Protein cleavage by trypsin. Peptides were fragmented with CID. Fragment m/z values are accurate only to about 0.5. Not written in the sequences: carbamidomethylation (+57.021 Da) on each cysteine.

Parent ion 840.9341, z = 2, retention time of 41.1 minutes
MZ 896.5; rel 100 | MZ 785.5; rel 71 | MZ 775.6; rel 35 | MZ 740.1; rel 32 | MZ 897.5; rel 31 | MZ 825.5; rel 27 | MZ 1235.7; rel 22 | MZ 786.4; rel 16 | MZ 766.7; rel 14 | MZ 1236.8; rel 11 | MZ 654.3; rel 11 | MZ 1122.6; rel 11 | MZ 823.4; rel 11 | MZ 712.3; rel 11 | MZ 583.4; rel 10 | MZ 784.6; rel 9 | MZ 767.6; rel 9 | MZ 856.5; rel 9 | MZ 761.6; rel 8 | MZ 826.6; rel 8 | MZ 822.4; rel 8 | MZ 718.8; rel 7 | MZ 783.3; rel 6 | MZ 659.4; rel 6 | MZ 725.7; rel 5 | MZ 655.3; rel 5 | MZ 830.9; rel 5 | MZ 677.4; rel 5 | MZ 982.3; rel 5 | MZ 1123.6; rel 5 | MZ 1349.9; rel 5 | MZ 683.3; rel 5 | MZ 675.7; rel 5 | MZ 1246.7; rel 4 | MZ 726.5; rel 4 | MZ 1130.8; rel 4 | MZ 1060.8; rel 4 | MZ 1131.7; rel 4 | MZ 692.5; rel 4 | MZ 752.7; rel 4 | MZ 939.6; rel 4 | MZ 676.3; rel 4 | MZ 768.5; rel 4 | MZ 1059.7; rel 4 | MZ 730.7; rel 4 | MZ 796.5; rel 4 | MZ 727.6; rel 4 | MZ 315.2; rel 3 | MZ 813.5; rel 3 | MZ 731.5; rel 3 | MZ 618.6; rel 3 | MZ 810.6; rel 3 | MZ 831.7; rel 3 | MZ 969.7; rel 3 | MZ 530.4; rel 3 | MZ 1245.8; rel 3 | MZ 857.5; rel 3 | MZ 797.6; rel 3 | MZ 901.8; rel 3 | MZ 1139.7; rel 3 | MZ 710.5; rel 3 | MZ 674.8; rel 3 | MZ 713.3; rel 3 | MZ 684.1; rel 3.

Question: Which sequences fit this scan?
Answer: {"LPERSELAPEINEAL": "highly likely"}

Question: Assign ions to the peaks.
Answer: y3-NH3 at 315.2 | b5 at 583.4 | b6 at 712.3 | b6 13C at 713.3 | b13 2+ at 740.1 | b14 2+ or y14-H2O 2+ at 775.6 | y14 2+ at 784.6 | y7 at 785.5 | y7 13C at 786.4 | b7 at 825.5 | b7 13C at 826.6 | y8 at 856.5 | y8 13C at 857.5 | b8 at 896.5 | b8 13C at 897.5 | y9 at 969.7 | b10 at 1122.6 | b10 13C at 1123.6 | b11 at 1235.7 | b11 13C at 1236.8 | b12 at 1349.9

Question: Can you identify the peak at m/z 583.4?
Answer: The signal at m/z 583.4 is annotated b5: the first 5 residues (LPERS), charge 1+.

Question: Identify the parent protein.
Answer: Small ribosomal subunit protein uS4 (rpsD, P21466), residues 179 to 193.

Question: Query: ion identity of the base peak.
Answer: The peak at m/z 896.5 is assigned to b8, which represents the first 8 residues (LPERSELA), charge 1+.

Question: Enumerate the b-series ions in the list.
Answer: b5, b6, b7, b8, b10, b11, b12 and b13.